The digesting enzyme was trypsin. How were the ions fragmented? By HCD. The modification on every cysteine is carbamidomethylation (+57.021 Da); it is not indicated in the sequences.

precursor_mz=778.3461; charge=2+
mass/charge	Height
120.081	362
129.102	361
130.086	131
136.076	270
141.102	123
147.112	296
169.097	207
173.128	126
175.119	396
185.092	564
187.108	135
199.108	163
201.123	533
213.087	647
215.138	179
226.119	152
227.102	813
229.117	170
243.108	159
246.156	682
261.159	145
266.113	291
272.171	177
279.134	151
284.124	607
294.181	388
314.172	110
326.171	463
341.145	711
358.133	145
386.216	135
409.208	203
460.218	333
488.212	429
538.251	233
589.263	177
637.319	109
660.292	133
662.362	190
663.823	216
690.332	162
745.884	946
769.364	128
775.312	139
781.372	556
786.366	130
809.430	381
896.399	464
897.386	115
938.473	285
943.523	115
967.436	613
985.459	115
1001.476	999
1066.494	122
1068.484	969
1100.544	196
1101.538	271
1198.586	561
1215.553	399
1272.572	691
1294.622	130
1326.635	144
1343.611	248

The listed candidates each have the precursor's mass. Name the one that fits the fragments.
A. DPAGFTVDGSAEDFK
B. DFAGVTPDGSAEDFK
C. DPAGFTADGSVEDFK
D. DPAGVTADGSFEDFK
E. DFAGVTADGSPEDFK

C (DPAGFTADGSVEDFK). For the b and y ions, the match counts are 14 for A, 4 for B, 18 for C, 10 for D and 4 for E.

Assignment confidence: 0.99
Interpreted peaks:
* 147.112 = y1
* 294.181 = y2
* 409.208 = y3
* 538.251 = y4
* 637.319 = y5
* 781.372 = y7
* 896.399 = y8
* 967.436 = y9
* 1068.484 = y10
* 1215.553 = y11
* 1272.572 = y12
* 1343.611 = y13
* 213.087 = b2
* 284.124 = b3
* 341.145 = b4
* 488.212 = b5
* 589.263 = b6
* 660.292 = b7
* 129.102 = y1-H2O
* 130.086 = y1-NH3
* 266.113 = b3-H2O
* 185.092 = a2
* 460.218 = a5
* 141.102 = int. PA-CO
* 169.097 = int. PA
* 187.108 = int. SV
* 201.123 = int. VE-CO
* 226.119 = int. PAG
* 229.117 = int. VE
* 120.081 = F immonium